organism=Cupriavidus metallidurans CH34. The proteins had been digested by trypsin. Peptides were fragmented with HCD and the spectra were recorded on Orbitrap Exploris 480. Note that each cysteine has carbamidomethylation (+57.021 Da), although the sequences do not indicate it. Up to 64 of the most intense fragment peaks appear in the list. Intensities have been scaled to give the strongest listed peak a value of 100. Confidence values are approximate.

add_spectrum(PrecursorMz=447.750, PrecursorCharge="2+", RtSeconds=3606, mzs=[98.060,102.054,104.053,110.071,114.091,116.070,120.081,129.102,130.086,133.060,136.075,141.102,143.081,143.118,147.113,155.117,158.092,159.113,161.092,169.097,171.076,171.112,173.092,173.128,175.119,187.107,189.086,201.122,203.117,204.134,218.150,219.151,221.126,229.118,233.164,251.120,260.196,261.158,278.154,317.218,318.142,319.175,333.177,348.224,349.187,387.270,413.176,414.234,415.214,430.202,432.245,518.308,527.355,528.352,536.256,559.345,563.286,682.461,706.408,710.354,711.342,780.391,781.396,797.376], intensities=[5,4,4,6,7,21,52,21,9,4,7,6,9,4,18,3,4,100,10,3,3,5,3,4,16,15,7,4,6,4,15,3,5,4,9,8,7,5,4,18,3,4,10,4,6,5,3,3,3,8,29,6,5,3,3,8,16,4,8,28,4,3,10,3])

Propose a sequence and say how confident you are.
{"STFILDAK": "95%"}

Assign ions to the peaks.
F immonium (120.081) | y1-H2O+ (129.102) | y1-NH3+ (130.086) | y1+ (147.113) | a2+ (161.092) | b2-H2O+ (171.076) | b2+ (189.086) | y2-NH3+ (201.122) | y2+ (218.150) | y2+ isotope (219.151) | b3-H2O+ (318.142) | y3+ (333.177) | y5+ (559.345) | y6+ (706.408)

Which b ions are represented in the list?
b2.